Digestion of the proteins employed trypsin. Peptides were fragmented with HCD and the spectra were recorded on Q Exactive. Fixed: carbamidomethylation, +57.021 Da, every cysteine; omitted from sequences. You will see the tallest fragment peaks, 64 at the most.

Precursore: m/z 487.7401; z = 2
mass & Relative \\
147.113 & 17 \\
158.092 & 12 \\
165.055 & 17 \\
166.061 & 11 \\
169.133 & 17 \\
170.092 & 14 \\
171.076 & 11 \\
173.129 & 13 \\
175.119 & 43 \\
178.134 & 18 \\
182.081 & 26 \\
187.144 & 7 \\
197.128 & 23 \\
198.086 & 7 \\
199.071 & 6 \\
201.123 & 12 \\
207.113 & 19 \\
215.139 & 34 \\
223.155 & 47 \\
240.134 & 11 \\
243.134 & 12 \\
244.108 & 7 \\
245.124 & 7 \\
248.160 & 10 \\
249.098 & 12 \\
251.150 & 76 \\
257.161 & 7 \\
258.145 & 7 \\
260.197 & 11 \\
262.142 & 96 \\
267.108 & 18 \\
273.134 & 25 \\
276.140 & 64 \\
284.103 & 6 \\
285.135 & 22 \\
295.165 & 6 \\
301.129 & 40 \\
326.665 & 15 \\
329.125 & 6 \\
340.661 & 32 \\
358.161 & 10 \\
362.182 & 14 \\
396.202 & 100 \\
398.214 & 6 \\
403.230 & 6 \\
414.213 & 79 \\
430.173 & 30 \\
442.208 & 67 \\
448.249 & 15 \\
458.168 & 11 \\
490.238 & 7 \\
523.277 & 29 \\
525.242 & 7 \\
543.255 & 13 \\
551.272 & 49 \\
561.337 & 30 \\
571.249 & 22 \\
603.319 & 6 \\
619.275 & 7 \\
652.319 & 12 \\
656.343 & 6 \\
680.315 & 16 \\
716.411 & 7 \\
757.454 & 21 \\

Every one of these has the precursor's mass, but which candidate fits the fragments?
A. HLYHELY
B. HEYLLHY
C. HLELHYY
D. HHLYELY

A; HLYHELY. Matched fragment ions of the b and y series: 8 for A, 5 for B, 2 for C and 6 for D.

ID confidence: 90%
Marked peaks: y1 +Y 182.081, y2 +L 295.165, b2 +HL 251.150, b3 +Y 414.213, b4 +H 551.272, b4^2 276.140, b5 +E 680.315, b5^2 340.661, y4-H2O 543.255, b3-H2O 396.202, a2 223.155, a4 523.277, a5 652.319, internal-YHE 430.173